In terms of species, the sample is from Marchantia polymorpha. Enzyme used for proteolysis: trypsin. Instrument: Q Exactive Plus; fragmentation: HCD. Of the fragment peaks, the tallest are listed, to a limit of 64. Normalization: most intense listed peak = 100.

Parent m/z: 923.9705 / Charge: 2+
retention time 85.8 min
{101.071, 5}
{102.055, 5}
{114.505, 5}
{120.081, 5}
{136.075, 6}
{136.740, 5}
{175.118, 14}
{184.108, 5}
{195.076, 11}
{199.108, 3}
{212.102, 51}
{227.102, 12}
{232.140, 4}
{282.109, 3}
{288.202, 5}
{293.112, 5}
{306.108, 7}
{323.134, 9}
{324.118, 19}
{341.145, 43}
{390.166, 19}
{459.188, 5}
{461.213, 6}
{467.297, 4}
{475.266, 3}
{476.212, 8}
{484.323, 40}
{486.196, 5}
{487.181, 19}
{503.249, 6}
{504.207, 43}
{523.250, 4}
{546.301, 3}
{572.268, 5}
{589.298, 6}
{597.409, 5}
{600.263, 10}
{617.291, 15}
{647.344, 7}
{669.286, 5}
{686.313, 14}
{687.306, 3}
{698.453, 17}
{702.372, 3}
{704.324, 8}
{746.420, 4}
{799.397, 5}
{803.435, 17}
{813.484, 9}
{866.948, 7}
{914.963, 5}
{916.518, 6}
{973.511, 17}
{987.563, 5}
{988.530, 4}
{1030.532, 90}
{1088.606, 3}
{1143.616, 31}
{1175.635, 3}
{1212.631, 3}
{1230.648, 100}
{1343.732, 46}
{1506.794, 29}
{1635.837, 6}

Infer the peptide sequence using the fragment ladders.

For precursor m/z 923.9705 and charge 2+: neutral mass 1845.926 Da.

y ladder as read from the C-terminus, with water plus a proton (19.018) as the base:
y1 175.118: +156.100 = R
y2 288.202: +113.084 = L/I
y4 484.323: +196.121 = a gap that fits P + V (order open)
y5 597.409: +113.086 = L/I
y6 698.453: +101.044 = T
y7 813.484: +115.031 = D
y8 973.511: +160.027 = C(+57.02)
y9 1030.532: +57.021 = G
y10 1143.616: +113.084 = L/I
y11 1230.648: +87.032 = S
y12 1343.732: +113.084 = L/I
y13 1506.794: +163.062 = Y
y14 1635.837: +129.043 = E
From the end of the y ladder to the whole peptide (MH+): 211.10 = a gap that fits N + P (order open)

In the b series, reading runs from the N-terminus and begins at a proton (1.007):
b2 212.102: +211.095 = a gap that fits N + P (order open)
b3 341.145: +129.043 = E
b4 504.207: +163.062 = Y
b5 617.291: +113.084 = L/I
b6 704.324: +87.033 = S

Putting the steps together: (211.095 Da)EYLSLGC[+57.0215]DTL(196.121 Da)LR. This is not a full sequence. L stands for leucine or isoleucine, which have the same mass.

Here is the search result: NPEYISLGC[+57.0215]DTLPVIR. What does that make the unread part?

211.095: NP, 211.096 by calculation
196.121: PV, 196.121 by calculation
Total: 1845.929 Da calculated, 1845.926 Da from the precursor.

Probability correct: 99%
Labelled peaks:
- 102.06: imm(E)
- 136.08: imm(Y)
- 175.12: y(1)
- 184.11: a(2)
- 195.08: b(2)-NH3
- 199.11: int. PE-CO
- 212.10: b(2)
- 227.10: int. PE
- 288.20: y(2)
- 293.11: int. EY
- 323.13: b(3)-H2O
- 324.12: b(3)-NH3
- 341.15: b(3)
- 390.17: int. PEY
- 467.30: y(4)-NH3
- 476.21: a(4)
- 484.32: y(4)
- 486.20: b(4)-H2O
- 487.18: b(4)-NH3
- 503.25: int. PEYI
- 504.21: b(4)
- 589.30: a(5)
- 597.41: y(5)
- 600.26: b(5)-NH3
- 617.29: b(5)
- 686.31: b(6)-H2O
- 698.45: y(6)
- 704.32: b(6)
- 799.40: b(7)-H2O
- 813.48: y(7)
- 866.95: y(15)²⁺
- 914.96: prec-H2O²⁺
- 973.51: y(8)
- 1030.53: y(9)
- 1143.62: y(10)
- 1212.63: y(11)-H2O
- 1230.65: y(11)
- 1343.73: y(12)
- 1506.79: y(13)
- 1635.84: y(14)